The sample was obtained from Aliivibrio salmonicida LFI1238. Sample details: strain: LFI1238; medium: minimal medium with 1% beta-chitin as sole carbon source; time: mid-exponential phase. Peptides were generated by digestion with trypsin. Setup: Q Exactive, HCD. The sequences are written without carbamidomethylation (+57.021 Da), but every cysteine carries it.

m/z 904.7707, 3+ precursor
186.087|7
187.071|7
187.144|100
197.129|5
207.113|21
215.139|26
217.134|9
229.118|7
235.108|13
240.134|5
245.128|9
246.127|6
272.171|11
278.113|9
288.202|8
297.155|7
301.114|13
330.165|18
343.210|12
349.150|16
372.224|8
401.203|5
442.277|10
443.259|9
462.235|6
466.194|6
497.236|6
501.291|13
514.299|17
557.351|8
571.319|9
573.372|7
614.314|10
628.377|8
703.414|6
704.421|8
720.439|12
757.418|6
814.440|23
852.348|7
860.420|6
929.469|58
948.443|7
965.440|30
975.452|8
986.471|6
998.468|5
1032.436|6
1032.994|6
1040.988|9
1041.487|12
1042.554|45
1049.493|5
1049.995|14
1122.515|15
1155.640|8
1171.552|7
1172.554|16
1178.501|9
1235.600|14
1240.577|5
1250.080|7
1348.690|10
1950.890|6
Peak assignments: {"y2": 272.171, "y3": 343.210, "y4": 442.277, "y5": 571.319, "y7": 757.418, "y8": 814.440, "y9": 929.469, "y10": 1042.554, "y11": 1155.640, "b2": 235.108, "b7": 852.348, "b8": 965.440, "a2": 207.113}
Match: SFMDEKNIPFSTCILN(+0.98)GSVEVAPR
Estimated confidence: 0.99
Precursor mass error: -1.2 ppm; Matched intensity: 31%; Organism: Aliivibrio salmonicida; Neutral mass: 2711.290 Da; Order not shown by the fragments: S1-F2, M3-N7, P9-C13, S18-V19, P23-R24